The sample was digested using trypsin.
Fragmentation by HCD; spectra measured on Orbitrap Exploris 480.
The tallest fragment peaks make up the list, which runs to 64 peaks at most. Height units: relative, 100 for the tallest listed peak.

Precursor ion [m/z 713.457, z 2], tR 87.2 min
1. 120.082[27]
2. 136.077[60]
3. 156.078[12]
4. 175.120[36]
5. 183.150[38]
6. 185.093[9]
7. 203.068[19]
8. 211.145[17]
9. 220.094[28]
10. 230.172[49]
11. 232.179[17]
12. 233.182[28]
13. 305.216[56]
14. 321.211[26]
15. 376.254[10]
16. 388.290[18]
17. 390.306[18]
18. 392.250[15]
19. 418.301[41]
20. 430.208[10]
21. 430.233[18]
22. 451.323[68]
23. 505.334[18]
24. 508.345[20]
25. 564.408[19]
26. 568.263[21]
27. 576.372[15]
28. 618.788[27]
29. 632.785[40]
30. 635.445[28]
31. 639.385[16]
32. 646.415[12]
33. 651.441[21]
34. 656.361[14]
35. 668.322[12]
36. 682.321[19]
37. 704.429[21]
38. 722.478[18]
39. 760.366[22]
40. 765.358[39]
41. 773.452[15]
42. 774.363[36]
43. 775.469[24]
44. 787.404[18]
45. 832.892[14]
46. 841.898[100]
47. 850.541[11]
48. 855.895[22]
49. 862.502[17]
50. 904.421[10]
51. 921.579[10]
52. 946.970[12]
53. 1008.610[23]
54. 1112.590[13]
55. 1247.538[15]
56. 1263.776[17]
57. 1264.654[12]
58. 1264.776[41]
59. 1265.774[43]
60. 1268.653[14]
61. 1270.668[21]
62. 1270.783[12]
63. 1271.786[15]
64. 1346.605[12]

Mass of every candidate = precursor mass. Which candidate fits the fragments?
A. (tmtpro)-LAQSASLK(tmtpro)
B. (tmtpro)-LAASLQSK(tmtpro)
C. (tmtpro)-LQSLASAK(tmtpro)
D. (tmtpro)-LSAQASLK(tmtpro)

(tmtpro)-LSAQASLK(tmtpro), choice D. For the b and y ions, the match counts are 9 for A, 3 for B, 3 for C and 13 for D.

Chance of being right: 99%
Peak annotations: 305.216 (whole tag), 390.306 (a1), 418.301 (b1), 451.323 (y1), 505.334 (b2), 564.408 (y2), 576.372 (b3), 651.441 (y3), 704.429 (b4), 722.478 (y4), 775.469 (b5), 850.541 (y5), 862.502 (b6), 921.579 (y6), 1008.610 (y7)